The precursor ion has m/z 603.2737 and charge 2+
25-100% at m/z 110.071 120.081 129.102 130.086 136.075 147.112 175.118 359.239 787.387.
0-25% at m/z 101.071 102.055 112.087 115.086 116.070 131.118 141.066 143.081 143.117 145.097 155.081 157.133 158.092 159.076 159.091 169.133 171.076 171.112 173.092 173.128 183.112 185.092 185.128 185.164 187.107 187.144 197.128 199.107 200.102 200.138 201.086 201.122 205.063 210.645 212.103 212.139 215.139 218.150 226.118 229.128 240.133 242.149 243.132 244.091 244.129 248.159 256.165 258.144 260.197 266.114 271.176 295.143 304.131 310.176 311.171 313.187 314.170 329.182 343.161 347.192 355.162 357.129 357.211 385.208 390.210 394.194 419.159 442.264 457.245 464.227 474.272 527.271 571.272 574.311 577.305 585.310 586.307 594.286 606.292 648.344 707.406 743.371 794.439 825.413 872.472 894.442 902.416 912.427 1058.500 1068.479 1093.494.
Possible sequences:
1. M(ox)GVDPYHGWK (99%)
PTMs: oxidation on M1; Elemental formula: C55H76N14O15S; Explained intensity: 37%; Bond coverage: 7 of 9; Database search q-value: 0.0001; Observed mass: 1204.533 Da
Ion assignments: y1-18 129.102 | y6 787.387 | y1 147.112 | immonium Y 136.075 | immonium H 110.071 | y1-17 130.086 | b2 205.063 | y7 902.416 | b3 304.131 | y3 390.210 | y4 527.271 | b3-64 240.133 | p-64^2 571.272 | b4-64 355.162 | immonium W 159.091 | b4 419.159 | y9 1058.500 | y6^2 394.194 | b2-64 141.066

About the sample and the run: The proteins were cleaved with trypsin. The experiment used Q Exactive HF as its mass spectrometer.